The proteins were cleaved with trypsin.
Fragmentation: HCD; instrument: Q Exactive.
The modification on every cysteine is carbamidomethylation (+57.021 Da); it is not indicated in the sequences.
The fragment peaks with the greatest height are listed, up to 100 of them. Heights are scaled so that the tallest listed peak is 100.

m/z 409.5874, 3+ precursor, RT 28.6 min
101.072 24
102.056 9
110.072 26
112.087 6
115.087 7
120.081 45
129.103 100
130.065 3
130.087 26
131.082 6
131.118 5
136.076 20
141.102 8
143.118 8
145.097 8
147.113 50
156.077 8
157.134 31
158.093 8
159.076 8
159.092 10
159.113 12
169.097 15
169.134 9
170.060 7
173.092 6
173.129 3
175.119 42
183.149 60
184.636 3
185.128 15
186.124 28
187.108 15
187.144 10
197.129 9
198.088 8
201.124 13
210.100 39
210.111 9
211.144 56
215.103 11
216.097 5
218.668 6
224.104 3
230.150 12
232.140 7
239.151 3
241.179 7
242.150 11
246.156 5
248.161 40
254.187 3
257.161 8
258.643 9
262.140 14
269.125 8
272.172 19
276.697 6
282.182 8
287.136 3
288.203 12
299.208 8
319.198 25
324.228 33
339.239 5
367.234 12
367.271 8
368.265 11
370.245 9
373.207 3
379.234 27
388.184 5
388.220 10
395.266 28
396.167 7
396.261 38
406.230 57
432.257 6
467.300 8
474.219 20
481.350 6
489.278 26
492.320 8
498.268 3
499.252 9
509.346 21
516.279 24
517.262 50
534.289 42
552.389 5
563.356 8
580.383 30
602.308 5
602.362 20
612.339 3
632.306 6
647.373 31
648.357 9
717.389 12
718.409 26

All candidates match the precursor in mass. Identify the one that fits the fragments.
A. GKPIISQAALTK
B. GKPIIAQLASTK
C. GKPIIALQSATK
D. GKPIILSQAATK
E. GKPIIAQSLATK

Answer: C

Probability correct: 0.99
Annotated peaks: 129.103 (y1-H2O); 406.230 (y4); 147.113 (y1); 517.262 (y5-NH3); 534.289 (y5); 248.161 (y2); 396.261 (b4); 324.228 (int(PII)); 647.373 (y6); 580.383 (b6); 395.266 (int(PIIA)); 186.124 (b2); 379.234 (b4-NH3); 130.087 (y1-NH3); 718.409 (y7); 319.198 (y3); 101.072 (imm. Q); 516.279 (y5-H2O); 509.346 (b5); 169.097 (b2-NH3); 230.150 (y2-H2O); 368.265 (a4); 388.220 (y4-H2O); 258.643 (y5-H2O 2+); 563.356 (b6-NH3); 269.125 (int(QSA-H2O)); 282.182 (b6-NH3 2+); 492.320 (b5-NH3); 481.350 (a5); 388.184 (int(QSAT)); 339.239 (int(KPI)); 552.389 (a6); 287.136 (int(QSA))